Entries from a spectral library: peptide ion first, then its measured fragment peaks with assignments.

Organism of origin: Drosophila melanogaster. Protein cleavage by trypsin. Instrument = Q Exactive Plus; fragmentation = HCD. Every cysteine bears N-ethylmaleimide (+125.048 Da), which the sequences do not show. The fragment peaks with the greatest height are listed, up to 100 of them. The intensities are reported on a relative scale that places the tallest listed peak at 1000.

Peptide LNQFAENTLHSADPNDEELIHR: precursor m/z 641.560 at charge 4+
> 183.113 : 285
> 185.165 : 132
> 191.118 : 112 <int FA-CO>
> 200.139 : 140 <a2>
> 201.087 : 85 <int AE>
> 211.108 : 308 <b2-NH3>
> 212.103 : 120 <int PN>
> 213.160 : 76
> 215.139 : 100 <int TL>
> 219.113 : 134 <int FA>
> 226.082 : 152
> 228.134 : 549 <b2>
> 231.113 : 161
> 243.109 : 262 <int NQ>
> 244.130 : 75
> 245.162 : 86
> 248.140 : 137
> 258.160 : 189
> 261.157 : 99
> 269.677 : 88 <y4++>
> 284.197 : 138
> 286.155 : 119
> 310.104 : 74
> 312.178 : 458 <y2>
> 325.193 : 84 <y5-H2O++>
> 327.130 : 210 <int DPN>
> 339.166 : 148 <b3-NH3>
> 356.125 : 118
> 356.193 : 318 <b3>
> 389.714 : 84 <y6-H2O++>
> 411.164 : 151 <int HSAD>
> 414.214 : 97
> 425.262 : 507 <y3>
> 441.213 : 264
> 456.173 : 74 <int PNDE>
> 456.233 : 87 <y7++>
> 458.241 : 112
> 490.270 : 135
> 490.762 : 163
> 499.275 : 139
> 511.576 : 81 <y13+++>
> 528.291 : 171
> 538.347 : 559 <y4>
> 548.810 : 147
> 553.270 : 128 <y9-NH3++>
> 561.781 : 1000 <y9++>
> 580.274 : 87
> 580.775 : 91
> 598.771 : 197
> 604.349 : 108
> 604.779 : 98
> 615.346 : 300
> 620.966 : 94 <y16+++>
> 633.350 : 236
> 633.840 : 111
> 643.368 : 134
> 650.341 : 102
> 657.977 : 89
> 661.863 : 111
> 663.981 : 111 <y17+++>
> 667.389 : 507 <y5>
> 676.322 : 84
> 681.988 : 104
> 687.660 : 386 <y18+++>
> 728.431 : 134
> 731.010 : 101
> 732.425 : 148
> 735.398 : 223
> 736.682 : 233 <y19+++>
> 739.337 : 141
> 757.853 : 100 <y13-H2O++>
> 758.350 : 127 <y13-NH3++>
> 766.858 : 370 <y13++>
> 770.915 : 310
> 773.365 : 261
> 778.419 : 121 <y6-H2O>
> 796.432 : 416 <y6>
> 820.452 : 112
> 823.400 : 76 <y14++>
> 850.364 : 100
> 868.375 : 116
> 869.485 : 302
> 875.469 : 103
> 911.459 : 321 <y7>
> 930.948 : 150 <y16++>
> 939.417 : 326
> 986.960 : 116 <y17-NH3++>
> 995.464 : 168 <y17++>
> 997.543 : 182
> 1025.501 : 123 <y8>
> 1030.988 : 282 <y18++>
> 1036.473 : 115
> 1038.535 : 109
> 1055.572 : 227
> 1086.483 : 256
> 1104.521 : 169 <y19++>
> 1122.554 : 521 <y9>
> 1197.519 : 177
> 1237.588 : 103 <y10>
> 1395.652 : 131 <y12>
Reliability: 99%

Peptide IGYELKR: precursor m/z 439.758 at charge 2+
> 63.915 : 25
> 63.916 : 136
> 63.919 : 14
> 69.071 : 32
> 70.066 : 104
> 72.080 : 21
> 72.082 : 188
> 74.061 : 32
> 84.045 : 47 <imm E-H2O>
> 84.081 : 269 <imm K-NH3>
> 85.047 : 16
> 86.093 : 17
> 86.097 : 1000 <imm L/I>
> 87.056 : 36
> 88.040 : 16
> 97.169 : 19
> 97.171 : 16
> 101.071 : 40
> 101.108 : 18 <imm K>
> 102.055 : 67 <imm E>
> 110.072 : 91
> 112.087 : 29 <imm R-NH3>
> 120.081 : 67
> 129.102 : 283
> 130.086 : 62
> 132.081 : 45
> 136.076 : 215 <imm Y>
> 143.118 : 52 <a2>
> 147.113 : 142
> 149.023 : 12
> 155.081 : 23
> 157.097 : 16
> 157.134 : 39
> 159.113 : 63
> 171.113 : 97 <b2>
> 173.092 : 78
> 173.129 : 26
> 175.119 : 164 <y1>
> 185.128 : 14
> 185.165 : 21
> 187.086 : 22
> 187.108 : 15
> 193.098 : 68 <int GY-CO>
> 195.076 : 37
> 199.181 : 29
> 201.087 : 37
> 201.123 : 19
> 209.129 : 13
> 210.410 : 12
> 215.139 : 26
> 216.114 : 62
> 221.092 : 20 <int GY>
> 226.082 : 12
> 226.118 : 18
> 240.134 : 19
> 244.108 : 70
> 244.165 : 21
> 246.156 : 14
> 258.145 : 28
> 259.075 : 29
> 275.208 : 17
> 276.155 : 15
> 288.203 : 43
> 294.181 : 15
> 303.214 : 31 <y2>
> 331.587 : 16
> 334.177 : 14 <b3>
> 336.669 : 15
> 354.706 : 137 <y5++>
> 371.228 : 16 <int ELK>
> 383.216 : 225 <y6++>
> 389.239 : 15
> 398.732 : 21
> 399.228 : 13
> 399.723 : 16
> 416.297 : 50 <y3>
> 421.219 : 19
> 430.731 : 38
> 435.274 : 16
> 455.194 : 12
> 460.957 : 13
> 463.218 : 13 <b4>
> 488.283 : 13
> 490.286 : 26
> 545.341 : 73 <y4>
> 562.283 : 19
> 563.329 : 15
> 603.289 : 31
> 603.370 : 24
> 632.361 : 28
> 633.365 : 65
> 657.296 : 13
> 677.374 : 65
> 690.340 : 17
> 708.403 : 95 <y5>
> 719.490 : 13
> 743.959 : 15
> 765.361 : 22
> 765.426 : 275 <y6>
> 813.199 : 14
Reliability: 99%